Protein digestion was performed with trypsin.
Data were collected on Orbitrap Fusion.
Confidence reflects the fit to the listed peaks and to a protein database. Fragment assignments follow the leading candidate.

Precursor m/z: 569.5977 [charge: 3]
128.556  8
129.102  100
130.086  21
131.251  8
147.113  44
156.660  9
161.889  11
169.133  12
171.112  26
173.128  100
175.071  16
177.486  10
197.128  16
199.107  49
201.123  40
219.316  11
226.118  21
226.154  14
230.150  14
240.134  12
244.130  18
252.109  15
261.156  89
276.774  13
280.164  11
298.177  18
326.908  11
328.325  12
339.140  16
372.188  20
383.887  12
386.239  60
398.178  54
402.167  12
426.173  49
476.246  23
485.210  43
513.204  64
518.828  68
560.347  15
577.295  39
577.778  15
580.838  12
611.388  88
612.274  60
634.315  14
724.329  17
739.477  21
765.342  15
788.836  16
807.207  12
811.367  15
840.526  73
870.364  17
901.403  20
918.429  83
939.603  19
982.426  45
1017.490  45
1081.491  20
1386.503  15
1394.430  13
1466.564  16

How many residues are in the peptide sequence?
The peptide has 16 residues.

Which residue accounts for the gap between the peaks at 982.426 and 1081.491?
The two peaks differ by 99.065; this matches valine (V), residue mass 99.068.

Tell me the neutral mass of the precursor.
1705.771 Da, obtained as 3 × (m/z − 1.00728).

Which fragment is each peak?
129.102 [y(1)-H2O] | 130.086 [y(1)-NH3] | 147.113 [y(1)] | 173.128 [a(2)] | 201.123 [b(2)] | 244.130 [y(2)-NH3] | 261.156 [y(2)] | 339.140 [int. SNH] | 372.188 [y(3)-NH3] | 426.173 [int. SSNH] | 476.246 [y(4)] | 577.295 [y(5)] | 724.329 [y(6)] | 788.836 [y(15)-NH3++] | 811.367 [y(7)] | 918.429 [y(9)-CH4SO] | 982.426 [y(9)] | 1017.490 [y(10)-CH4SO] | 1081.491 [y(10)]

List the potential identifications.
- ISSSNHVGNSM[Oxidation]TSQNK (confidence 99%)

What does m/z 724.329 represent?
The ion y(6) gives the peak at m/z 724.329; it corresponds to the last 6 residues (MTSQNK), charge 1+.

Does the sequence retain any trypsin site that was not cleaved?
No, none.

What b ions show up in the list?
b2.

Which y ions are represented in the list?
y1, y2, y4, y5, y6, y7, y9 and y10.